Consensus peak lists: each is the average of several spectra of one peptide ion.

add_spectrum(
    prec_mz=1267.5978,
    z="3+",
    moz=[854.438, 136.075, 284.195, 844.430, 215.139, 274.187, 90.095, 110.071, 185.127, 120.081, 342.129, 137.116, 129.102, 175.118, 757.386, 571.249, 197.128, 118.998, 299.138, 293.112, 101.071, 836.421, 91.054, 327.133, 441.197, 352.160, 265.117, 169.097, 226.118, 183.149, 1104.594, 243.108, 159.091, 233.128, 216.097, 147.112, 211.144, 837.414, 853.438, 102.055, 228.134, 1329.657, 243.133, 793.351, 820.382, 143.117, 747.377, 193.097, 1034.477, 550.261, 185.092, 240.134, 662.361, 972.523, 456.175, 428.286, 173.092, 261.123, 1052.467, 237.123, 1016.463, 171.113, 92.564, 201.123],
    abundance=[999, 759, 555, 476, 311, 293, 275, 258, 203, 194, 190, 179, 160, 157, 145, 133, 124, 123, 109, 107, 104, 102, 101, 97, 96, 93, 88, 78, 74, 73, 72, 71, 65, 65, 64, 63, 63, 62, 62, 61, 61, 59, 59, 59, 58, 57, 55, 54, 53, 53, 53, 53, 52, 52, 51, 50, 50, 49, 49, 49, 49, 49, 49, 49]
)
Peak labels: {"y(1)": 175.118, "y(2)": 274.187, "y(6)": 747.377, "y(7)": 844.430, "y(8)": 972.523, "b(2)-H2O": 240.134, "int(PDE)": 342.129, "int(HVD)": 352.160, "int(PDEV)": 441.197, "int(YYE)": 456.175, "int(PPFND)": 571.249, "immonium Q": 101.071, "immonium E": 102.055, "immonium H": 110.071, "immonium F": 120.081, "immonium Y": 136.075}
Possible identities:
  KEIPDEVHVDPYLCTYYYEIN[+0.9840]N[+0.9840]QKPPFNDVR (prob. 60%)
  something else (prob. 40%)

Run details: Organism: Escherichia coli. Fragment ions were generated by HCD.